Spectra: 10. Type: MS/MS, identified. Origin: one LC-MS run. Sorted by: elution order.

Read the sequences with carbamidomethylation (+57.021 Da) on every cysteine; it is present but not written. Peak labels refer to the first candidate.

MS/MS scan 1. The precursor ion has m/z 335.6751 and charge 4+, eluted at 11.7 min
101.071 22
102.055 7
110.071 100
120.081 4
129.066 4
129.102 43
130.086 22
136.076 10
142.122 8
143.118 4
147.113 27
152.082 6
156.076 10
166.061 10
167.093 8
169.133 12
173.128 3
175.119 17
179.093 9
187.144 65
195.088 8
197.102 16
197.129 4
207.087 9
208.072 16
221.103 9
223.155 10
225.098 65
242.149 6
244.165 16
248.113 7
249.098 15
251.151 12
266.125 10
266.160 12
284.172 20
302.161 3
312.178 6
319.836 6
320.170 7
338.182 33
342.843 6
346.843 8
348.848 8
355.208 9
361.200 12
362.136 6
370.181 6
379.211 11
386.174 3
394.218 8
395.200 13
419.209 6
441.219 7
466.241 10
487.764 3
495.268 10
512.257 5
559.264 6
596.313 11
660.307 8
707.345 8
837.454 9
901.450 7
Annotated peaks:
147.113 → y1
284.172 → y2
559.264 → y4
660.307 → y5
901.450 → y7
346.843 → y8 3+
129.102 → y1-H2O
130.086 → y1-NH3
266.160 → y2-H2O
394.218 → y3-H2O
395.200 → y3-NH3
495.268 → y4-CH4SO
596.313 → y5-CH4SO
386.174 → y6-NH3 2+
837.454 → y7-CH4SO
197.129 → b2-H2O
187.144 → a2
320.170 → internal LSH-H2O
338.182 → internal LSH
466.241 → internal SHLQ
101.071 → immonium Q
110.071 → immonium H
Proposed sequence: TLSHLQTM(ox)QHK, probability 99%
Precursor mass error: -0.1 ppm
Matched intensity: 52%
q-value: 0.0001

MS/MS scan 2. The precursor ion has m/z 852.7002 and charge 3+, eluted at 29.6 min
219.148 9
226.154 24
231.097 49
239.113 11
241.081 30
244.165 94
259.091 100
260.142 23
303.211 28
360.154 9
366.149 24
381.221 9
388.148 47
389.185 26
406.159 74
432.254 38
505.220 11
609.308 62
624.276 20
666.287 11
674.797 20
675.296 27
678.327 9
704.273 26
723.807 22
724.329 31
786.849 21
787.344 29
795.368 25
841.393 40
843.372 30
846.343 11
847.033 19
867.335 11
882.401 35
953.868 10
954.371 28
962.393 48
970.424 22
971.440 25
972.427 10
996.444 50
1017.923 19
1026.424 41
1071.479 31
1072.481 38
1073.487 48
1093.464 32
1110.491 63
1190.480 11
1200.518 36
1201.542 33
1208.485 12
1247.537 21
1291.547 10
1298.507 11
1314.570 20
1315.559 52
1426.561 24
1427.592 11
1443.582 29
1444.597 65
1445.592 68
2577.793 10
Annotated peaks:
244.165 → y2
381.221 → y3
609.308 → y6
724.329 → y7
795.368 → y8
882.401 → y9
996.444 → y10
1110.491 → y11
1247.537 → y12
624.276 → y12 2+
674.797 → y13 2+
962.393 → y18 2+
1026.424 → y19 2+
259.091 → b2
406.159 → b3
505.220 → b4
1093.464 → b9
1208.485 → b10
723.807 → b12 2+
226.154 → y2-H2O
389.185 → y8-H2O 2+
666.287 → y13-NH3 2+
1445.592 → y14-H2O
953.868 → y18-NH3 2+
1017.923 → y19-NH3 2+
241.081 → b2-H2O
388.148 → b3-H2O
1190.480 → b10-H2O
1291.547 → b11-H2O
231.097 → a2
847.033 → precursor-NH3 3+
239.113 → internal TH
366.149 → internal HNN
675.296 → y13 2+ iso1
Proposed sequence: EEFVKTDDEDTHNNSADGGNHPK, probability 99%
Precursor mass error: -0.4 ppm
Matched intensity: 60%
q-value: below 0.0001

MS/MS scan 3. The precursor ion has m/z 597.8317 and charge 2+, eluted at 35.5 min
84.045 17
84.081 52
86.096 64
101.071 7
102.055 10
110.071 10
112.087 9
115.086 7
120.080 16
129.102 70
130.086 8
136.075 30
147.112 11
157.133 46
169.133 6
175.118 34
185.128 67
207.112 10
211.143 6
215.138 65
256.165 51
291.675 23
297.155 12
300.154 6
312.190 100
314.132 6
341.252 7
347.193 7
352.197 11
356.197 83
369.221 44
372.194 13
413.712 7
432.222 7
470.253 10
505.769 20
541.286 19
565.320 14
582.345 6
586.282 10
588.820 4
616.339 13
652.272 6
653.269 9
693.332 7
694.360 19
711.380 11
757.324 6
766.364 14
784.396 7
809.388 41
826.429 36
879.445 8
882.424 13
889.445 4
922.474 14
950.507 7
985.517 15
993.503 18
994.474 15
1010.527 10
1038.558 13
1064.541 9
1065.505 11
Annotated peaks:
175.118 → y1
369.221 → y3
582.345 → y5
291.675 → y5 2+
711.380 → y6
356.197 → y6 2+
413.712 → y7 2+
470.253 → y8 2+
1010.527 → y9
505.769 → y9 2+
541.286 → y10 2+
185.128 → b2
256.165 → b3
826.429 → b8
352.197 → y3-NH3
565.320 → y5-NH3
694.360 → y6-NH3
347.193 → y6-H2O 2+
809.388 → y7-NH3
922.474 → y8-NH3
993.503 → y9-NH3
1064.541 → y10-NH3
157.133 → a2
588.820 → precursor-H2O 2+
300.154 → internal AID
84.045 → immonium E-H2O
86.096 → immonium L/I
102.055 → immonium E
112.087 → immonium R-NH3
Proposed sequence: LAAIDEGRPPR, probability 99%
Precursor mass error: -2.4 ppm
Matched intensity: 54%
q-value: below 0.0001
Taxon: Mytilus edulis

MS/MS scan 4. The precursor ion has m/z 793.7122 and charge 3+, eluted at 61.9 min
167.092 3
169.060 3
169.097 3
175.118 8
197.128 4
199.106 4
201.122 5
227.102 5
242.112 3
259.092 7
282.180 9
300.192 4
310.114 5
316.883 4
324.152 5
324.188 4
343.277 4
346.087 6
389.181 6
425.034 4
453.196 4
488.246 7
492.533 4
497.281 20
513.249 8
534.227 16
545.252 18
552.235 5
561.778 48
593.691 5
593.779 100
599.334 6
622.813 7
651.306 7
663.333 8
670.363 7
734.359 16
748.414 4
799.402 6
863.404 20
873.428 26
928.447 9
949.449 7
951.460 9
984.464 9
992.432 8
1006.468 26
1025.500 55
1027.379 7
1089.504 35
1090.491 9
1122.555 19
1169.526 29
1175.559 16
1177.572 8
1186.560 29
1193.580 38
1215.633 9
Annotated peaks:
175.118 → y1
663.333 → y6
734.359 → y7
863.404 → y8
992.432 → y9
1089.504 → y10
545.252 → y10 2+
1186.560 → y11
593.779 → y11 2+
552.235 → b5
651.306 → b6
1193.580 → b11
670.363 → y7-CH4SO
799.402 → y8-CH4SO
928.447 → y9-CH4SO
1025.500 → y10-CH4SO
1122.555 → y11-CH4SO
1169.526 → y11-NH3
561.778 → y11-CH4SO 2+
534.227 → b5-H2O
1175.559 → b11-H2O
949.449 → b18-H2O 2+
199.106 → internal PE-CO
227.102 → internal PE
259.092 → internal EE
310.114 → internal GHD
453.196 → internal PPEE
Proposed sequence: ELGHDVKDEGLPPEEAAQM(ox)AAR, probability 90%
Precursor mass error: -1.0 ppm
Matched intensity: 69%
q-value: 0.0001
Taxon: Mytilus edulis

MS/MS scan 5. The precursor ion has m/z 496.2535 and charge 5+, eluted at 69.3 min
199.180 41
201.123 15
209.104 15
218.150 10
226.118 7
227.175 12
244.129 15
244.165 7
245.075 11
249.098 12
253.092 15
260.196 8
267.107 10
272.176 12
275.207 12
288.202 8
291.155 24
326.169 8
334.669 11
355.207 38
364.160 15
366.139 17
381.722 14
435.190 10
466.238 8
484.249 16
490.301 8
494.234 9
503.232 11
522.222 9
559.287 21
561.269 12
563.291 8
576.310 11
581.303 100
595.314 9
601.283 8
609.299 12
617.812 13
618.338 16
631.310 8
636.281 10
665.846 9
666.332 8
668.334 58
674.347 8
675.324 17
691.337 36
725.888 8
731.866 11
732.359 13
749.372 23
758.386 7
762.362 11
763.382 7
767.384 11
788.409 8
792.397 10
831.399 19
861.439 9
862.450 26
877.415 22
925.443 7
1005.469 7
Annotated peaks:
218.150 → y2
355.207 → y3
484.249 → y4
581.303 → y5
291.155 → y5 2+
668.334 → y6
334.669 → y6 2+
831.399 → y7
227.175 → b2
862.450 → b7
674.347 → b11 2+
788.409 → b13 2+
201.123 → y2-NH3
466.238 → y4-H2O
563.291 → y5-H2O
665.846 → b11-NH3 2+
199.180 → a2
209.104 → internal HA
244.129 → internal KD
245.075 → internal DE
249.098 → internal EH-H2O
267.107 → internal EH
364.160 → internal PEH
Proposed sequence: LLNQHQQLKDEIDAYSPEHAK, probability 99%
Precursor mass error: -1.4 ppm
Matched intensity: 50%
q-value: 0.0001
Taxon: Mytilus edulis

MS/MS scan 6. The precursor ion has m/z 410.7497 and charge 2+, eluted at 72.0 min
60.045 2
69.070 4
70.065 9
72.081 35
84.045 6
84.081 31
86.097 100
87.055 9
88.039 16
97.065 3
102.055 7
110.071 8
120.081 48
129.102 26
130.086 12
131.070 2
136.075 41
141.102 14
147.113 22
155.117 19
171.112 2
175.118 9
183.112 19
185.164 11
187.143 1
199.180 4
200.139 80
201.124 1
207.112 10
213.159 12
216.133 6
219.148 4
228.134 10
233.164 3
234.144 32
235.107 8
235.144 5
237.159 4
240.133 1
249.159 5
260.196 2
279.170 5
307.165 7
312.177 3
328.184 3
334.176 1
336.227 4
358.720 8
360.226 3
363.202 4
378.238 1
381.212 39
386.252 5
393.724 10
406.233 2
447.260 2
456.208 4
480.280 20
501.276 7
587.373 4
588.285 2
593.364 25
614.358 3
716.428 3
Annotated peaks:
147.113 → y1
234.144 → y2
381.212 → y3
480.280 → y4
593.364 → y5
228.134 → b2
129.102 → y1-H2O
130.086 → y1-NH3
216.133 → y2-H2O
363.202 → y3-H2O
87.055 → a1
200.139 → a2
185.164 → internal LV-CO
207.112 → internal FS-CO
213.159 → internal LV
235.107 → internal FS
334.176 → internal VFS
360.226 → internal LVF
447.260 → internal LVFS
60.045 → immonium S
72.081 → immonium V
84.081 → immonium K-NH3
86.097 → immonium L/I
120.081 → immonium F
Proposed sequence: NILVFSK, probability 99%
Precursor mass error: -0.7 ppm
Matched intensity: 68%
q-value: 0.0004
Taxon: Mytilus edulis

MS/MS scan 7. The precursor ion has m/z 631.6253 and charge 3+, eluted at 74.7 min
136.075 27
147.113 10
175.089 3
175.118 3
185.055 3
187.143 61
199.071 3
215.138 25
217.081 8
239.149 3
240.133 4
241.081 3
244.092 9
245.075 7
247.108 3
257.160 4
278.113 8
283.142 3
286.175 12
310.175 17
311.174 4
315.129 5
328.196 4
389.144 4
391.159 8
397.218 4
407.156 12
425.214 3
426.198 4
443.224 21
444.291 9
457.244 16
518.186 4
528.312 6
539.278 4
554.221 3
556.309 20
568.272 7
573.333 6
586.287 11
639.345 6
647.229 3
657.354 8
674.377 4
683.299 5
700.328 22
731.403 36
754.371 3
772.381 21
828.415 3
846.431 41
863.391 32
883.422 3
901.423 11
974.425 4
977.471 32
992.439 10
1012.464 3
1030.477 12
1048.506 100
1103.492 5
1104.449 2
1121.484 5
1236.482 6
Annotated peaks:
147.113 → y1
310.175 → y2
457.244 → y3
586.287 → y4
700.328 → y5
863.391 → y6
992.439 → y7
1121.484 → y8
257.160 → b2
328.196 → b3
443.224 → b4
556.309 → b5
657.354 → b6
772.381 → b7
901.423 → b8
1030.477 → b9
568.272 → y4-H2O
683.299 → y5-NH3
974.425 → y7-H2O
1104.449 → y8-NH3
239.149 → b2-H2O
240.133 → b2-NH3
311.174 → b3-NH3
425.214 → b4-H2O
426.198 → b4-NH3
539.278 → b5-NH3
639.345 → b6-H2O
754.371 → b7-H2O
883.422 → b8-H2O
1012.464 → b9-H2O
528.312 → a5
187.143 → internal IT-CO
199.071 → internal TD-H2O
215.138 → internal IT
217.081 → internal TD
244.092 → internal NE
245.075 → internal DE
278.113 → internal YN
315.129 → internal QAD
389.144 → internal EYN-H2O
391.159 → internal NEF
407.156 → internal EYN
554.221 → internal YNEF
136.075 → immonium Y
Proposed sequence: KQADITDEEYNEFYK, probability 99%
Precursor mass error: +3.4 ppm
Matched intensity: 62%
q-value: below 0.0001
Taxon: Mytilus edulis

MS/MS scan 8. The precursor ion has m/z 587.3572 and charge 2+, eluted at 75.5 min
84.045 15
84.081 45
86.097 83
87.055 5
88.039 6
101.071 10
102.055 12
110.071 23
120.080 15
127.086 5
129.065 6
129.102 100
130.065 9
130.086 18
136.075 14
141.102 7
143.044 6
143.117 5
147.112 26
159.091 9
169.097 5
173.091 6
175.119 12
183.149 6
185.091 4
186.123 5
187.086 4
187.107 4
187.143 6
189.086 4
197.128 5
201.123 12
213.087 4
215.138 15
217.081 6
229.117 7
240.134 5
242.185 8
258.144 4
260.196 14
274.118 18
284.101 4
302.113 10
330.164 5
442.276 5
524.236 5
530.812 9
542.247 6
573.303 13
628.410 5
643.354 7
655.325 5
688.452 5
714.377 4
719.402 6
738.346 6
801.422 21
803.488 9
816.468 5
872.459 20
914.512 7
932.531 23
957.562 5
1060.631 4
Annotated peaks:
147.112 → y1
260.196 → y2
688.452 → y6
803.488 → y7
932.531 → y8
1060.631 → y9
530.812 → y9 2+
242.185 → b2
801.422 → b7
914.512 → b8
129.102 → y1-H2O
130.086 → y1-NH3
330.164 → internal DLT
84.045 → immonium E-H2O
84.081 → immonium K-NH3
86.097 → immonium L/I
88.039 → immonium D
102.055 → immonium E
Proposed sequence: LKEDLTTILK, probability 99%
Precursor mass error: -1.5 ppm
Matched intensity: 54%
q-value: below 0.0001
Taxon: Mytilus edulis

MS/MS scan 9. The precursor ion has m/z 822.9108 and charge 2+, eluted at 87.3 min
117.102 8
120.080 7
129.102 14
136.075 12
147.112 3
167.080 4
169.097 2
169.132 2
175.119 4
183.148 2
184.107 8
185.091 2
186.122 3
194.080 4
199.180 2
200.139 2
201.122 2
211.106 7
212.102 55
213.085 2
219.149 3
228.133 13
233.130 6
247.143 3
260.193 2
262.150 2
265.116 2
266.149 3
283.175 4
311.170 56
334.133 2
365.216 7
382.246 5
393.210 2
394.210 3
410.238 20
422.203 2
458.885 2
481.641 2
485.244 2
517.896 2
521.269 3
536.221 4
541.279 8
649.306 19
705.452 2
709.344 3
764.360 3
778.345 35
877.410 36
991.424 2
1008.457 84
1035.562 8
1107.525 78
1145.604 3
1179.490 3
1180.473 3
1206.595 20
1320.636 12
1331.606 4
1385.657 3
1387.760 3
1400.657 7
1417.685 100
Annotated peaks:
175.119 → y1
262.150 → y2
536.221 → y4
649.306 → y5
778.345 → y6
877.410 → y7
1008.457 → y8
1107.525 → y9
1206.595 → y10
1320.636 → y11
1417.685 → y12
709.344 → y12 2+
228.133 → b2
991.424 → y8-NH3
1400.657 → y12-NH3
764.360 → y13-H2O 2+
211.106 → b2-NH3
422.203 → b4-NH3
521.269 → b5-NH3
200.139 → a2
184.107 → internal PN-CO
212.102 → internal PN
311.170 → internal PNV
410.238 → internal PNVV
541.279 → internal PNVVM
Proposed sequence: VQPNVVMVELCNSR, probability 99%
Precursor mass error: -3.2 ppm
Matched intensity: 80%
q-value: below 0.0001
Taxon: Mytilus edulis

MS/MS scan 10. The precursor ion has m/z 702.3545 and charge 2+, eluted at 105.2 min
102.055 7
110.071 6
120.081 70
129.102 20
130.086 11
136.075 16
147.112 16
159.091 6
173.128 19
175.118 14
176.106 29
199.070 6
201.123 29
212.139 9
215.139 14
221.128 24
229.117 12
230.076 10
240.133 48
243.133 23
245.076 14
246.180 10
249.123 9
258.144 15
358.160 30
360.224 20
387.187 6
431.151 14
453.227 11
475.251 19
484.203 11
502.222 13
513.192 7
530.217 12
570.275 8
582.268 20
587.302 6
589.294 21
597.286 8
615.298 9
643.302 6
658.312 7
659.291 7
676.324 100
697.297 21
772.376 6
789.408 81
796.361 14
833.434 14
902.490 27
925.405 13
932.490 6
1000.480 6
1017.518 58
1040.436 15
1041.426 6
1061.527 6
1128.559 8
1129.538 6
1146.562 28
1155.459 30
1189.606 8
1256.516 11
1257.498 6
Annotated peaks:
147.112 → y1
246.180 → y2
360.224 → y3
475.251 → y4
589.294 → y5
676.324 → y6
789.408 → y7
902.490 → y8
1017.518 → y9
1146.562 → y10
258.144 → b3
387.187 → b4
615.298 → b6
129.102 → y1-H2O
130.086 → y1-NH3
658.312 → y6-H2O
659.291 → y6-NH3
772.376 → y7-NH3
1128.559 → y10-H2O
1129.538 → y10-NH3
240.133 → b3-H2O
484.203 → b5-H2O
597.286 → b6-H2O
587.302 → a6
173.128 → internal SL-CO
201.123 → internal SL
215.139 → internal LE-CO
229.117 → internal DL
230.076 → internal ND
243.133 → internal LE
245.076 → internal ED
358.160 → internal LED
431.151 → internal SNDN
102.055 → immonium E
Proposed sequence: GSLEDLLSNDNVK, probability 99%
Precursor mass error: +0.3 ppm
Matched intensity: 63%
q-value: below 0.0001
Taxon: Mytilus edulis

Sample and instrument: Source organism: Mytilus edulis. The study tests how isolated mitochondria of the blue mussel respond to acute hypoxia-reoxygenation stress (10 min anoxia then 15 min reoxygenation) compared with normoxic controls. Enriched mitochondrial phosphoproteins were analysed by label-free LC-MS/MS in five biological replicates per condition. Proteolysis was carried out with trypsin. Instrument for these spectra: Q Exactive.